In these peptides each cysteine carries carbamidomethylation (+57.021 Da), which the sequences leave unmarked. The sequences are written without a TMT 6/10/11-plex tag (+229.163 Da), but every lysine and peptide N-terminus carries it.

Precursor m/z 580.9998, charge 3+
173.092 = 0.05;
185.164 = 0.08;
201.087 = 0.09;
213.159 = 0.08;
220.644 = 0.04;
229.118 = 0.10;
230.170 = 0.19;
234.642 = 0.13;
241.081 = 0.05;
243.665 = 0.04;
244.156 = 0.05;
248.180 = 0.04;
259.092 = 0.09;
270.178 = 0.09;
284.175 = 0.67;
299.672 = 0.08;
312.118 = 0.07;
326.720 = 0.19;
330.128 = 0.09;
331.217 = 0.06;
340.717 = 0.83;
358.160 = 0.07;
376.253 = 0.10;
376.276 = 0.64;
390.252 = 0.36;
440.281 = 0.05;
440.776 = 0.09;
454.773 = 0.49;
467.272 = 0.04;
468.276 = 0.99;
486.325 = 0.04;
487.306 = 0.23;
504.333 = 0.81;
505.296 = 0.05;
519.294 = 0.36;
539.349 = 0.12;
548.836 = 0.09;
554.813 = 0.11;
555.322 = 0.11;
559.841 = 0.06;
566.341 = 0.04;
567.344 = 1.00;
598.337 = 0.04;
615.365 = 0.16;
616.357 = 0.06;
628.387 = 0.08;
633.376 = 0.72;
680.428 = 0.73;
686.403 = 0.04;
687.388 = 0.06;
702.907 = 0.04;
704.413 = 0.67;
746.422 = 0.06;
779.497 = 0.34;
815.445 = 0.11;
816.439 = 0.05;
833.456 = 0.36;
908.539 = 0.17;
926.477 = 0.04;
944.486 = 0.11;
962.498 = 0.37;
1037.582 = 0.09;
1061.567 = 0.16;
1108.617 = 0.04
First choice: THVLVEEAEQK [99%]
Modified residues: only the fixed ones
Calculated monoisotopic mass: 1739.9823 Da
Error: -2.7 ppm
Cleavages seen: 10 of 10
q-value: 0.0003
Protein match: enoyl-[acyl-carrier-protein] reductase (CTHT_0013250, G0S1D9)
Protein positions: 167-177
Order not shown by the fragments: none
Ion assignments:
ion	m/z
y1 +K	376.276
y2 +Q	504.333
y3 +E	633.376
y4 +A	704.413
y5 +E	833.456
y6 +E	962.498
y7 +V	1061.567
b1 +T	331.217
b2 +H	468.276
b2++	234.642
b3 +V	567.344
b3++	284.175
b4 +L	680.428
b4++	340.717
b5 +V	779.497
b5++	390.252
b6 +E	908.539
b6++	454.773
b7 +E	1037.582
b7++	519.294
b8 +A	1108.617
b8++	554.813
y2-H2O	486.325
y2-NH3	487.306
y2-NH3++	244.156
y3-H2O	615.365
y4-H2O	686.403
y4-NH3	687.388
y5-H2O	815.445
y6-H2O	944.486
a2	440.281
a3	539.349
EA-CO internal	173.092
VL-CO internal	185.164
EA internal	201.087
VL internal	213.159
VE internal	229.118
EE-H2O internal	241.081
EE internal	259.092
EEA-H2O internal	312.118
EEA internal	330.128
VEE internal	358.160
intact tag	230.170

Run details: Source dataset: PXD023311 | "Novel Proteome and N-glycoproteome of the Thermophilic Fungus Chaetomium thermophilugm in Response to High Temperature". Organism: Thermochaetoides thermophila. Sample conditions: strain: CGMCC 3.17990; material: mycelium; medium: CCM medium; time: 3 days growth; temperature: 30, 50 and 55 °C mixed in one TMT set; fraction: 7. Protein digestion was performed with trypsin. The measurements used Q Exactive Plus as the mass spectrometer and HCD for fragmentation.